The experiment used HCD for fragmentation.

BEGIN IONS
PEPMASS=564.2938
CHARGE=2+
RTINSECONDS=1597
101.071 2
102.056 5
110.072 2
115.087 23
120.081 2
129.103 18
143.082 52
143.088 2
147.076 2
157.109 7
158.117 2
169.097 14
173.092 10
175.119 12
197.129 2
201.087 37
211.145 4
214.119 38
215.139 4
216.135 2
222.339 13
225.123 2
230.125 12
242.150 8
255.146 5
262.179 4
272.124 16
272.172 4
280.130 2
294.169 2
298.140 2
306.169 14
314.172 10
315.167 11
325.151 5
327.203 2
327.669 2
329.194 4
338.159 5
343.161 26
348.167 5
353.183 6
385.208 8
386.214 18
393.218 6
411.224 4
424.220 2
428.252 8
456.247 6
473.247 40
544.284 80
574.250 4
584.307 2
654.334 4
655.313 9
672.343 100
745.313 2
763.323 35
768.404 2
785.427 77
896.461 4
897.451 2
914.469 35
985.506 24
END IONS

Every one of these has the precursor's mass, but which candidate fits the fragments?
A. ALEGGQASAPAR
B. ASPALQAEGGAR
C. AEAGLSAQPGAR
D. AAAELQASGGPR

Option D, AAAELQASGGPR. Counting the matched b and y ions gives 2 for A, 1 for B, 3 for C and 16 for D.

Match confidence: firm, 99%
Peaks accounted for: 672.343 (y7), 544.284 (y6), 785.427 (y8), 143.082 (b2), 473.247 (y5), 214.119 (b3), 201.087 (int AE), 914.469 (y9), 343.161 (b4), 985.506 (y10), 115.087 (a2), 386.214 (y4), 272.124 (int AAE), 175.119 (y1), 315.167 (a4), 314.172 (int AEL), 173.092 (int AE-28), 655.313 (y7-17), 428.252 (a5), 385.208 (int AAEL), 242.150 (int LQ), 157.109 (y1-18), 393.218 (y8^2), 456.247 (b5), 102.056 (imm. E), 255.146 (y2-17), 325.151 (b4-18), 272.172 (y2), 896.461 (y9-18), 329.194 (y3), 654.334 (y7-18), 768.404 (y8-17), 327.669 (y7-18^2), 101.071 (imm. Q), 897.451 (y9-17), 584.307 (b6)